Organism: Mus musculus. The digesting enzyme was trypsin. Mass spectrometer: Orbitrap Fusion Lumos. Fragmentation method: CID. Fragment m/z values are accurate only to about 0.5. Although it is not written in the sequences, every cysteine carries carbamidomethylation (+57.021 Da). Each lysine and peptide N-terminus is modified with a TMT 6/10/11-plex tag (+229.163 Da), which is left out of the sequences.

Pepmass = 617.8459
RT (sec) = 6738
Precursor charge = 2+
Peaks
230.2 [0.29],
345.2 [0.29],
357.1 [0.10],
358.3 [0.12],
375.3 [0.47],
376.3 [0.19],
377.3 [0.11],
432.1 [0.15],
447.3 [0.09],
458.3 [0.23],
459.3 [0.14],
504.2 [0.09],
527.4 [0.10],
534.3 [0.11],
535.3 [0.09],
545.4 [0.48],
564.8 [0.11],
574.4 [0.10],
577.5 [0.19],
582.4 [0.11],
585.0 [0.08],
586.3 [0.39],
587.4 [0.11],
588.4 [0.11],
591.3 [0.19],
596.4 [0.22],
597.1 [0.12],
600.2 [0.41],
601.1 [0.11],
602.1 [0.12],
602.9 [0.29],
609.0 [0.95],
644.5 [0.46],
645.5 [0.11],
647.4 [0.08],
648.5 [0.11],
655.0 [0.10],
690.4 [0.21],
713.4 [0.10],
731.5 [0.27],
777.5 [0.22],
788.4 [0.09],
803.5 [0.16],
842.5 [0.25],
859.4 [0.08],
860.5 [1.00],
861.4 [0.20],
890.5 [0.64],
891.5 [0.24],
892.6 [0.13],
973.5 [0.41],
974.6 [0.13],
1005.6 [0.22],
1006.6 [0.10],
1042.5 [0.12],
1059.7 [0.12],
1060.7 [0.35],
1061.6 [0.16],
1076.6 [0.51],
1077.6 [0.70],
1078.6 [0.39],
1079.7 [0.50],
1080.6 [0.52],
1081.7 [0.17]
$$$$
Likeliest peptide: DSLVSQ(deam)LSR
Certainty: confident
Modifications: deamidation on Q6
Formula: C49[13C]4H92N13[15N]O19
Calculated mass: 1233.6768 Da
Explained intensity: 50%
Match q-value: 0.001
Measured neutral mass: 1233.677 Da
Residues the ladder does not order: none
Ions assigned:
y(3) 375.3
y(4) 504.2
y(5) 591.3
y(6) 690.4
y(7) 803.5
y(8) 890.5
b(1) 345.2
b(2) 432.1
b(3) 545.4
b(4) 644.5
b(5) 731.5
b(6) 860.5
b(7) 973.5
b(8) 1060.7
y(3)-17 358.3
y(5)-17 574.4
b(3)-18 527.4
b(5)-18 713.4
b(6)-18 842.5
b(8)-18 1042.5
prec-18^2 609.0
b(4) 13C 645.5
b(6) 13C 861.4
y(8) 13C 891.5
b(7) 13C 974.6
b(8) 13C 1061.6